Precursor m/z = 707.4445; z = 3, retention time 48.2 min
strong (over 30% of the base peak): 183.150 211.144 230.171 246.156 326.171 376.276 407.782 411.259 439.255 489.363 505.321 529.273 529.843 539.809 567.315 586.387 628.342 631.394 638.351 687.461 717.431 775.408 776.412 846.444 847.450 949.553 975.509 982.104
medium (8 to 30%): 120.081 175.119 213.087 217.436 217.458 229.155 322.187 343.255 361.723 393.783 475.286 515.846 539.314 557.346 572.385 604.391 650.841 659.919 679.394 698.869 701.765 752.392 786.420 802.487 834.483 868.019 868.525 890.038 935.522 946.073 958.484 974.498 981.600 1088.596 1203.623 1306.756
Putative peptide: [TMT6plex]-LNK[TMT6plex]PFLFDTK[TMT6plex]PL - 99%
Modifications: a TMT 6/10/11-plex tag on the N-terminus, a TMT 6/10/11-plex tag on K3 and a TMT 6/10/11-plex tag on K10
Elemental formula: C94[13C]12H169N18[15N]3O23
Calculated monoisotopic mass: 2119.3014 Da
Error: +4.8 ppm
Share of listed intensity explained: 27%
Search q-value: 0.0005
Precursor neutral mass: 2119.312 Da
Peptide ends: one end was not made by the enzyme
Order not shown by the fragments: N2-K3, P4-F5, T9-K10, P11-L12
Ion assignments: {"imm. F": 120.081, "y2-H2O": 211.144, "y2": 229.155, "cleaved tag": 230.171, "b1": 343.255, "b3^2": 407.782, "y6^2": 475.286, "b5^2": 529.843, "b6^2": 586.387, "b7^2": 659.919, "y4": 687.461, "p-NH3^3": 701.765, "b8^2": 717.431, "y5": 802.487, "y6": 949.553, "y9": 1306.756}

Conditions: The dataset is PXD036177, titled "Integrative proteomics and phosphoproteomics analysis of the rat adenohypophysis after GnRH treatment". Taxonomy: Rattus norvegicus. Digestion: trypsin. Fragmentation by HCD; spectra measured on Q Exactive HF.